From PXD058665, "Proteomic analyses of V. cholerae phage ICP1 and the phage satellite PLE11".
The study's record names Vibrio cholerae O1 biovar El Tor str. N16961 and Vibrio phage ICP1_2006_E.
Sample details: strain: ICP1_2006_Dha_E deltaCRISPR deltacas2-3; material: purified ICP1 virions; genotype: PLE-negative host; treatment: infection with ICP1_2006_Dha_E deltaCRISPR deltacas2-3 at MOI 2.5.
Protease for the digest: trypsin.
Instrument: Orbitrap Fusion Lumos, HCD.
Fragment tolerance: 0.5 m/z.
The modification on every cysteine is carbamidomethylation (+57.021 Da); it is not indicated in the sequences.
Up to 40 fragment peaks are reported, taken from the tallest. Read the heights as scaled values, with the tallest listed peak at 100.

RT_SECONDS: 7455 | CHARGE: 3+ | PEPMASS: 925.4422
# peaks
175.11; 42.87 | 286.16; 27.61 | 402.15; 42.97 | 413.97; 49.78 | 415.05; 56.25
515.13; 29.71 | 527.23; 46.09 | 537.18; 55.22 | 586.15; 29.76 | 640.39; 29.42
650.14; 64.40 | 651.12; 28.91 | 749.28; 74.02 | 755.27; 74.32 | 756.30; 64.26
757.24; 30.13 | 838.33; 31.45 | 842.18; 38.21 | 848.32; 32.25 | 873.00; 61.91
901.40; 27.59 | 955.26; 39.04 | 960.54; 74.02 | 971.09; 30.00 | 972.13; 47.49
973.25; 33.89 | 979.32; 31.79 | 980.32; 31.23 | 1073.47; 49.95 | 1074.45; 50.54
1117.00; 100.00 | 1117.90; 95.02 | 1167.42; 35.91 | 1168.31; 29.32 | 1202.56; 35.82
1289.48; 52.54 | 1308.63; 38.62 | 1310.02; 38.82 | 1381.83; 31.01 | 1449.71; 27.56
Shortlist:
  RQEIIDSM[Oxidation]GENNGFTSMVVLCTTR | 75%
  RQEIIDSMGENNGFTSM[Oxidation]VVLCTTR | 25%
These differ only in where the modification sits.
Source protein: Putative major head protein (ORF122, F1D1E5) | Protein positions: 188-211 | Neutral mass: 2773.305 Da
Fragment matches, taking the likeliest candidate: 175.11: y1, 413.97: b3, 515.13: b9-H2O(2+) or b9-NH3(2+), 527.23: b4, 537.18: y4, 640.39: b5, 650.14: y5, 651.12: y5+i, 749.28: y6, 755.27: b6, 842.18: b7, 848.32: y7, 979.32: y8, 1167.42: y10, 1168.31: y10+i, 1289.48: b11, 1310.02: y23(2+)